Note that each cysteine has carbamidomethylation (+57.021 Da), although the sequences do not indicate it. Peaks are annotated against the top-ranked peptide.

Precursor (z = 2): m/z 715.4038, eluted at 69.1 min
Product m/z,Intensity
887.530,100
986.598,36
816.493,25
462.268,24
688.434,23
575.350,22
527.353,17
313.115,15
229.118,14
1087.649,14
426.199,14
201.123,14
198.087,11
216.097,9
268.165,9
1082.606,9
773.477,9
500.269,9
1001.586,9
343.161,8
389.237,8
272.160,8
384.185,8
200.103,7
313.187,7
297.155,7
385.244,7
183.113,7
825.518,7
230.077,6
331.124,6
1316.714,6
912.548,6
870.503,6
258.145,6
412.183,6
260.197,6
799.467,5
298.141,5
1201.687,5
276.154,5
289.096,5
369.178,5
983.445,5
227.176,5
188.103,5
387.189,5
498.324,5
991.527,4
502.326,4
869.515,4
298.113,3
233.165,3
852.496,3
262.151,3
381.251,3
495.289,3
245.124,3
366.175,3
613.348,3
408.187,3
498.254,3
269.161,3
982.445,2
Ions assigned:
- int. NT-CO, 188.103
- int. NT-H2O, 198.087
- int. AQ, 200.103
- a2, 201.123
- int. NT, 216.097
- int. LL, 227.176
- b2, 229.118
- int. DN, 230.077
- y2-NH3, 245.124
- y2, 262.151
- int. TVA, 272.160
- int. DNT-H2O, 313.115
- int. AQL, 313.187
- int. DNT, 331.124
- b3, 343.161
- b4-H2O, 426.199
- y4, 462.268
- y5, 575.350
- y6, 688.434
- y7-NH3, 799.467
- y7, 816.493
- y8-H2O, 869.515
- y8-NH3, 870.503
- y8, 887.530
- y9, 986.598
- y10, 1087.649
- y11, 1201.687
- y12, 1316.714
Candidate peptides:
1. LDNTVAQLLSLSR, confident, 99%
Modifications: none | Share of listed intensity explained: 67% | Bond coverage: 10 of 12 | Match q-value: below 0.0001 | Organism: Leishmania mexicana | Order not shown by the fragments: S10-L11, S12-R13

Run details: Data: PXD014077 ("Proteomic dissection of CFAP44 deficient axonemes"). The biological material was derived from Leishmania mexicana MHOM/GT/2001/U1103. Digestion enzyme: trypsin. Measured on Q Exactive (HCD).